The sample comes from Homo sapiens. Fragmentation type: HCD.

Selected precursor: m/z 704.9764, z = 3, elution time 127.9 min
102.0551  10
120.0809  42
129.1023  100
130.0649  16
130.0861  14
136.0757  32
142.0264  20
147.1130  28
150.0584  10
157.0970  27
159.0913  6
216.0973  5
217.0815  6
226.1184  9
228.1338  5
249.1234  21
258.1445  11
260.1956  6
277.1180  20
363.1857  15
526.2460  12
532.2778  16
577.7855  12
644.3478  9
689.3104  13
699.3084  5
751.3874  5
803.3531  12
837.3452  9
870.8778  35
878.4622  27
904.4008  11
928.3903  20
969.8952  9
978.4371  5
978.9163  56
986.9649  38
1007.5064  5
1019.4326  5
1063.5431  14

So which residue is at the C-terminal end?
Lysine, i.e. K.

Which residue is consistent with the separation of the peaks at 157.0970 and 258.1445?
Observed difference: 101.0475. Matching residue: threonine (T). Residue mass: 101.0477.

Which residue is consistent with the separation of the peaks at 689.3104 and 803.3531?
The residue matching the gap of 114.0427 is asparagine (N), residue mass 114.0429.

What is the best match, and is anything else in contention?
#1 GVTDYRDWTDTNYYSEK (secure, 99%)

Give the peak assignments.
102.0551 → E immonium
129.1023 → a_2
130.0861 → y_1-NH3
136.0757 → Y immonium
147.1130 → y_1
157.0970 → b_2
159.0913 → W immonium
216.0973 → internal-TN
217.0815 → internal-TD
258.1445 → b_3
363.1857 → y_3
526.2460 → y_4
689.3104 → y_5
699.3084 → precursor-NH3+++
803.3531 → y_6
870.8778 → y_13++
904.4008 → y_7
928.3903 → y_14++
969.8952 → y_15-H2O++
978.9163 → y_15++
1019.4326 → y_8

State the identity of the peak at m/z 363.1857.
Identity of m/z 363.1857: y_3 - the last 3 residues (SEK), charge 1+.

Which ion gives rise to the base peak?
Ion a_2 is the peak at m/z 129.1023: the first 2 residues (GV), charge 1+, minus CO.